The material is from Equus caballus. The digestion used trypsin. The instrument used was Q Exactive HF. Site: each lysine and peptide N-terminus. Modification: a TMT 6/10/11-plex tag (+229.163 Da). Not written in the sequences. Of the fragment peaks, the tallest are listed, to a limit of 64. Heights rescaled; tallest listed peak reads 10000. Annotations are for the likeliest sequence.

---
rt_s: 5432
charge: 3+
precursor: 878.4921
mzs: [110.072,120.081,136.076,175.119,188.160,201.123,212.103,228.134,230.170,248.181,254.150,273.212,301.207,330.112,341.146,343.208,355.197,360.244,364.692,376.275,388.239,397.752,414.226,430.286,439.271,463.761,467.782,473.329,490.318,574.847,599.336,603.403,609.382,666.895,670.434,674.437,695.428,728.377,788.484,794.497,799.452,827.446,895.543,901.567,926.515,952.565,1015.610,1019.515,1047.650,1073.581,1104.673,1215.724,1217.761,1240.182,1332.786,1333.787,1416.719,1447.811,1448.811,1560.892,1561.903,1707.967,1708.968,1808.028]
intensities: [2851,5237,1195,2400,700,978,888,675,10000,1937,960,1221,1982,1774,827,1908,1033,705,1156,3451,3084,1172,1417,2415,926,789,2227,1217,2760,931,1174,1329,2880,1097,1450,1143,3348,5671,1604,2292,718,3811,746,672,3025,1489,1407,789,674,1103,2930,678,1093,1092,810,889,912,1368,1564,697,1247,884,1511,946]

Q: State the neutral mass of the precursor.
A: 2632.454 Da, from (m/z − 1.00728) × 3.

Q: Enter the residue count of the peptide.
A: It contains 20 residues.

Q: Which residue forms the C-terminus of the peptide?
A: Arginine, i.e. R.

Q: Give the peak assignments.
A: 175.12 = y1 +R, 343.21 = y3 +PA, 1047.65 = y7, 1104.67 = y8 +G, 1217.76 = y9 +I, 609.38 = y9++, 1332.79 = y10 +D, 666.90 = y10++, 1447.81 = y11 +D, 1560.89 = y12 +L, 1707.97 = y13 +F, 301.21 = b1 +A, 388.24 = b2 +S, 599.34 = b4 +PN, 728.38 = b5 +E, 827.45 = b6 +V, 926.52 = b7 +V, 1073.58 = b8 +F, 1416.72 = b11 +LDD, 273.21 = a1, 360.24 = a2, 799.45 = a6, 212.10 = internal PN, 341.15 = internal PNE, 120.08 = Imm-F, 136.08 = Imm-Y, 230.17 = cleaved tag, 1333.79 = y10 M+1, 1448.81 = y11 M+1, 1561.90 = y12 M+1, 1708.97 = y13 M+1

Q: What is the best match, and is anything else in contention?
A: ASPNEVVFLDDIGAYLKPAR
Chance of being right: 0.99

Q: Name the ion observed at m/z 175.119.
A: m/z 175.119 represents y1, namely the last residue (R), charge 1+.